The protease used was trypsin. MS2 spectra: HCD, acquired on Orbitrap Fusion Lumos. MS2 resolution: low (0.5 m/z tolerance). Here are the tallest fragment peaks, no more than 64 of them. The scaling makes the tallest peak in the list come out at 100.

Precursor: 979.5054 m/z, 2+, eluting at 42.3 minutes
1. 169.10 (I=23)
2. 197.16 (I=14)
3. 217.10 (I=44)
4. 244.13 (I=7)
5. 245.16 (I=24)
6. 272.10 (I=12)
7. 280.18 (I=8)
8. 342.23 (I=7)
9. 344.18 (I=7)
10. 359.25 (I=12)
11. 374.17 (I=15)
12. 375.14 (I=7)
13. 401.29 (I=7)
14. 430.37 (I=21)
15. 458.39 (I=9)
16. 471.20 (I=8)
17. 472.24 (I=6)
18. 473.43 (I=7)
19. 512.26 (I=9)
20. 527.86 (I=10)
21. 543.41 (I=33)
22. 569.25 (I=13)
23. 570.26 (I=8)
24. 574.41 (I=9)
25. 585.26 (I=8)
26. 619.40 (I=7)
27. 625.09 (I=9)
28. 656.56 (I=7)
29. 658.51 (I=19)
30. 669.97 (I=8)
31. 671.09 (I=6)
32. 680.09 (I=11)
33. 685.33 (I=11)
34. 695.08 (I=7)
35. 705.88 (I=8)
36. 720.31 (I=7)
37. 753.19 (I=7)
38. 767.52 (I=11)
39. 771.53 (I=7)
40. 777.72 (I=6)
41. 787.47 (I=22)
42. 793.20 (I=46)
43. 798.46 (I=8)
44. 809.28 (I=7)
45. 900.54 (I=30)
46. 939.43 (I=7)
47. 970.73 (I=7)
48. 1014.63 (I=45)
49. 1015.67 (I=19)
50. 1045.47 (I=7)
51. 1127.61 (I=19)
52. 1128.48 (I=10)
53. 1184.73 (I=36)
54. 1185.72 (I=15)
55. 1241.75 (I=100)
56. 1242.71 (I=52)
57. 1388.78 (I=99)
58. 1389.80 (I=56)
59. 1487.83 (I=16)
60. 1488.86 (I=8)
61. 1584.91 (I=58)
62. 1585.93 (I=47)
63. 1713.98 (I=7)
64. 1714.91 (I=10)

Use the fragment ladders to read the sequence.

The precursor ion at m/z 979.5054 carries charge 2+, so its neutral mass is 1956.996 Da.

y ladder from the C-terminus, baseline water + proton = 19.018:
y2 272.10: +253.08 = a gap that may be P + R (this step gives no order)
y3 359.25: +87.15 = S
y4 430.37: +71.12 = A
y5 543.41: +113.04 = L/I
y6 658.51: +115.10 = D
y7 787.47: +128.96 = E
y8 900.54: +113.07 = L/I
y9 1014.63: +114.09 = N
y10 1127.61: +112.98 = L/I
y11 1184.73: +57.12 = G
y12 1241.75: +57.02 = G
y13 1388.78: +147.03 = F
y14 1487.83: +99.05 = V
y15 1584.91: +97.08 = P
y16 1713.98: +129.07 = E
The last y ion falls 244.02 short of MH+, which corresponds to a gap that may be D + E, or F + P, or L/I + M, or M(+15.99) + P (this step gives no order)

We read the b series from the N-terminus, starting from a proton (1.007):
b2 245.16: +244.15 = a gap that may be D + E, or F + P, or L/I + M, or M(+15.99) + P (this step gives no order)
b3 374.17: +129.01 = E
b4 471.20: +97.03 = P

These steps get as far as <gap 244.15>EPVFGGLNLEDLAS<gap 253.08>, leaving the gaps open. Each L may be isoleucine.

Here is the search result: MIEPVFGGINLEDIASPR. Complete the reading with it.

244.15 = MI (calculated 244.125)
253.08 = PR (calculated 253.154)
Its calculated mass is 1956.998 Da, and the precursor gives 1956.996.

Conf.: 0.99
Peak annotations: 272.10: y2, 359.25: y3, 430.37: y4, 543.41: y5, 658.51: y6, 787.47: y7, 900.54: y8, 1014.63: y9, 1127.61: y10, 1184.73: y11, 1241.75: y12, 1388.78: y13, 695.08: y13 2+, 1487.83: y14, 1584.91: y15, 793.20: y15 2+, 1713.98: y16, 245.16: b2, 374.17: b3, 471.20: b4, 342.23: y3-NH3, 217.10: a2, 970.73: parent-H2O 2+, 1015.67: y9 isotope, 1128.48: y10 isotope, 1185.72: y11 isotope, 1242.71: y12 isotope, 1389.80: y13 isotope, 1488.86: y14 isotope, 1585.93: y15 isotope